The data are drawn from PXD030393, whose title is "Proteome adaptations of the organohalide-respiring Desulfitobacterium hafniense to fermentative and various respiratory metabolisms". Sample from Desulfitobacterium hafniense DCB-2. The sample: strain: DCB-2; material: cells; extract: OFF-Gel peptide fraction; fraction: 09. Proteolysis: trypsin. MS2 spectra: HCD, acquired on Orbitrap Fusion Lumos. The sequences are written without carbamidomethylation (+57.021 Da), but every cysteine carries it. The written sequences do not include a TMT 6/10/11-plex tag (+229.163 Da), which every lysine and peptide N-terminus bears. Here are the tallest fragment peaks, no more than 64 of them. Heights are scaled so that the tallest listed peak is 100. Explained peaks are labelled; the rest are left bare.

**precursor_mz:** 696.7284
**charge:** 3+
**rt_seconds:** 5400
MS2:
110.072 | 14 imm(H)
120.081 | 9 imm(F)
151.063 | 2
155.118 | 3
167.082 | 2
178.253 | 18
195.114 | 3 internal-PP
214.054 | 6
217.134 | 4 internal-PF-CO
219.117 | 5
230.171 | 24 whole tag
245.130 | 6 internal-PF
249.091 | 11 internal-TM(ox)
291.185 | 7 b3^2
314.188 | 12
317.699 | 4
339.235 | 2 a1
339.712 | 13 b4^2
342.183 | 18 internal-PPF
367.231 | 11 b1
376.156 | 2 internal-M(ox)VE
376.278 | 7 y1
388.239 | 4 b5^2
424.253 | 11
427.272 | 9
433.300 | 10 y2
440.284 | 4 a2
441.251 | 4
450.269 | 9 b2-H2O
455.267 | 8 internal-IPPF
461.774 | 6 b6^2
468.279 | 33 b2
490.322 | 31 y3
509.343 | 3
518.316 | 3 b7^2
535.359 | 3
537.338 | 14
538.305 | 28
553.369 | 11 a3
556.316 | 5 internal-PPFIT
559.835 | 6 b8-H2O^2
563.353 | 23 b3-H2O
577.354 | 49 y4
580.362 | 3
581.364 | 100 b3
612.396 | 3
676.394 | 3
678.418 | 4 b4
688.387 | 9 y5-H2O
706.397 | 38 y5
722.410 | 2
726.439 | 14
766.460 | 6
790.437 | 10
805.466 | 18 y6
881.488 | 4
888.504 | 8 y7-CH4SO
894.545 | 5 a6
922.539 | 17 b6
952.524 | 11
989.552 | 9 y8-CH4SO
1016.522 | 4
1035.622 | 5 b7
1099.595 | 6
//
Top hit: HTIPPFITM(ox)VESGGK
Conf.: firm
Modifications: oxidation on M9
Calculated monoisotopic mass: 2087.1491 Da
Precursor error: +6.8 ppm
Bonds covered: 13 of 14
Protein: PEGA domain-containing protein (Dhaf_4294, B8FUM9)
Location: 54-68
Organism: Desulfitobacterium hafniense